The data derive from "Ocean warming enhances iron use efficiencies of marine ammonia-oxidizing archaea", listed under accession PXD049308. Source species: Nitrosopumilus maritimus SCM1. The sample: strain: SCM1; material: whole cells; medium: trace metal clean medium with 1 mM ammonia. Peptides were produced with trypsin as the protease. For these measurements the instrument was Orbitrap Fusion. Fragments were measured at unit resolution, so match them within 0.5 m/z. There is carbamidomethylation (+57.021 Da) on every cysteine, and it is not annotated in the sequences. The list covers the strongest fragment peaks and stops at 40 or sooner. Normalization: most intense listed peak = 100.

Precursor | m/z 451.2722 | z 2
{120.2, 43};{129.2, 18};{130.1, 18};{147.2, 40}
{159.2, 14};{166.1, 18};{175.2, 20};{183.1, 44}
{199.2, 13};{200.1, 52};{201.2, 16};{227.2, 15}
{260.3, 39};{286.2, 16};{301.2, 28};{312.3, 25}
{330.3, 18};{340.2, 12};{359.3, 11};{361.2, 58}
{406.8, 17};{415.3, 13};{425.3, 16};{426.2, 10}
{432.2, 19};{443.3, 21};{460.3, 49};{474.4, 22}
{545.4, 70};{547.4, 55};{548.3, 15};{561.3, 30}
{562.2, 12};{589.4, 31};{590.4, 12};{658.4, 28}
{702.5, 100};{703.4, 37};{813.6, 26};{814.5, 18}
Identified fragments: 147.2 = y1 +K | 260.3 = y2 +I | 460.3 = y4 +SL | 589.4 = y5 +E | 702.5 = y6 +L | 200.1 = b2 +AQ | 129.2 = y1-H2O | 813.6 = y7-NH3 | 183.1 = b2-NH3 | 425.3 = b4-NH3 | 590.4 = y5 isotope | 703.4 = y6 isotope
Likeliest peptide: AQLESLIK [99%]
Mass error: +2.0 ppm; Share of listed intensity explained: 41%; Backbone bonds with an ion: 5 of 7; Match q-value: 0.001; Protein: Aminotransferase class I and II (Nmar_1557, A9A5X5); Position in protein: 170-177; Precursor neutral mass: 900.530 Da